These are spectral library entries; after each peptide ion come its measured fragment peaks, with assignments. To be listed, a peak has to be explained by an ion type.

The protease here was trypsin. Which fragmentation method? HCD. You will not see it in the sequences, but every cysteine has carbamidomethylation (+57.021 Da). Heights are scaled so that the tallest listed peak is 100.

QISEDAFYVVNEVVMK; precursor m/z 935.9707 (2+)
129.103|12% = y1-H2O,
130.086|8% = y1-NH3,
136.076|18% = imm(Y),
147.113|18% = y1,
199.072|12% = int SE-H2O,
214.156|100% = a2,
217.082|23% = int SE,
224.140|10% = b2-H2O,
225.123|10% = b2-NH3,
242.150|28% = b2,
244.093|14% = int NE,
278.155|24% = y2,
311.172|15% = b3-H2O,
312.156|23% = b3-NH3,
314.099|15% = int SED-H2O,
329.184|9% = b3,
332.109|42% = int SED,
343.163|25% = int VNE,
377.222|20% = y3,
403.146|19% = int SEDA,
442.233|29% = int VVNE,
476.293|15% = y4,
555.238|21% = b5-H2O,
556.227|24% = b5-NH3,
605.328|11% = y5,
626.278|9% = b6-H2O,
627.263|24% = b6-NH3,
719.375|35% = y6,
773.346|16% = b7-H2O,
818.447|42% = y7,
917.508|27% = y8,
926.959|14% = p-H2O^2,
1035.488|11% = b9-H2O,
1080.578|50% = y9,
1227.648|32% = y10,
1298.689|16% = y11,
1377.637|8% = b12-H2O,
1413.700|16% = y12,
1629.796|38% = y14
Confidence in the match: high, 99%

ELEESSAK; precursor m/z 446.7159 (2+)
84.045|51% = imm(E-H2O),
84.081|16% = imm(K-NH3),
86.097|75% = imm(L/I),
102.056|100% = a1,
129.103|27% = y1-H2O,
130.087|15% = y1-NH3,
141.066|12% = int SA-H2O,
147.113|41% = y1,
159.077|2% = int SA,
200.139|5% = y2-H2O,
201.124|4% = y2-NH3,
215.139|72% = a2,
218.150|28% = y2,
225.124|33% = b2-H2O,
231.098|4% = int EE-CO,
241.082|20% = int EE-H2O,
243.134|11% = b2,
259.093|11% = int EE,
305.182|26% = y3,
316.648|4% = y6-H2O^2,
354.167|8% = b3-H2O,
374.204|4% = y4-H2O,
392.214|58% = y4,
503.246|20% = y5-H2O,
521.257|46% = y5,
632.290|30% = y6-H2O,
650.299|55% = y6,
763.381|4% = y7
Confidence in the match: high, 99%

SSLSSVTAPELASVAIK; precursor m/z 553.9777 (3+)
129.103|19% = y1-H2O,
130.087|19% = y1-NH3,
147.077|27% = a2,
147.113|34% = y1,
159.113|13% = int SV-CO,
173.129|26% = int SL-CO,
175.071|31% = b2,
183.113|14% = int SL-H2O,
187.108|20% = int SV,
199.108|57% = int PE-CO,
201.124|23% = int SL,
227.103|82% = int PE,
258.145|22% = int ASV,
260.197|25% = y2,
270.145|60% = b3-H2O,
288.156|23% = b3,
298.140|10% = int APE,
329.183|25% = int ASVA,
331.234|25% = y3,
340.188|28% = int PEL,
357.177|31% = b4-H2O,
369.213|10% = int VTAP,
375.188|21% = b4,
411.225|24% = int APEL,
430.304|13% = y4,
444.210|15% = b5-H2O,
464.280|100% = y9^2,
498.256|12% = int PELAS,
517.336|41% = y5,
543.274|10% = b6-H2O,
588.373|77% = y6,
644.329|13% = b7-H2O,
701.456|84% = y7,
812.484|10% = y8-H2O,
830.499|47% = y8,
927.552|86% = y9,
998.591|13% = y10,
1099.640|10% = y11
Confidence in the match: high, 99%